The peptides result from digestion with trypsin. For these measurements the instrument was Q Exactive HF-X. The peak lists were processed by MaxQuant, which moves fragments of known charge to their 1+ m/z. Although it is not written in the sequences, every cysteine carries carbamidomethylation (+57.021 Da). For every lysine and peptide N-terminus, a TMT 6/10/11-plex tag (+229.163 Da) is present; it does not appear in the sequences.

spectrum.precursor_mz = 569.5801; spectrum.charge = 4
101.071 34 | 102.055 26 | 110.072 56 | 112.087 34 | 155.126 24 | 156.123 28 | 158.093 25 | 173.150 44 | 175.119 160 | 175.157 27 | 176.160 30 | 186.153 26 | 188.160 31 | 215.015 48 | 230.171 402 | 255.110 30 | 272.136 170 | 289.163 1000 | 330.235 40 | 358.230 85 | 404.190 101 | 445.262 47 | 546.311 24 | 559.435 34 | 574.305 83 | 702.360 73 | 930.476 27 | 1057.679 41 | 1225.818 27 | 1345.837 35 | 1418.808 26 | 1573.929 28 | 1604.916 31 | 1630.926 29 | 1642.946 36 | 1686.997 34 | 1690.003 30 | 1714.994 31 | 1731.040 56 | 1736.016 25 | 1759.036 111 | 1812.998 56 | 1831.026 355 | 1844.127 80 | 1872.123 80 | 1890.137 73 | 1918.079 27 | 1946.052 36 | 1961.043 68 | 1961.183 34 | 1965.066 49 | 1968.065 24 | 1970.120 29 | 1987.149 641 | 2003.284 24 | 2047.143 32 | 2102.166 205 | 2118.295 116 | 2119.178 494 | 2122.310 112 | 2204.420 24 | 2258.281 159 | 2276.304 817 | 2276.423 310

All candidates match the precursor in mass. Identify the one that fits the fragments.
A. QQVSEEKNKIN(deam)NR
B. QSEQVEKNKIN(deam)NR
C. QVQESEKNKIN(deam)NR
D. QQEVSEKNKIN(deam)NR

QSEQVEKNKIN(deam)NR, labeled B. Matched fragment ions of the b and y series: 10 for A, 13 for B, 10 for C and 10 for D.

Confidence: high
Fragment assignments: imm(Q) (101.071) | imm(E) (102.055) | imm(R-NH3) (112.087) | y1-NH3 (158.093) | y1 (175.119) | whole tag (230.171) | y2-NH3 (272.136) | y2 (289.163) | a1 (330.235) | b1 (358.230) | y3 (404.190) | b2 (445.262) | a3 (546.311) | b3 (574.305) | b4 (702.360) | b6 (930.476) | y7 (1345.837) | a9 (1731.040) | b9 (1759.036) | a10 (1844.127) | b10 (1872.123) | y12 (1918.079) | b11-NH3 (1970.120) | b11 (1987.149)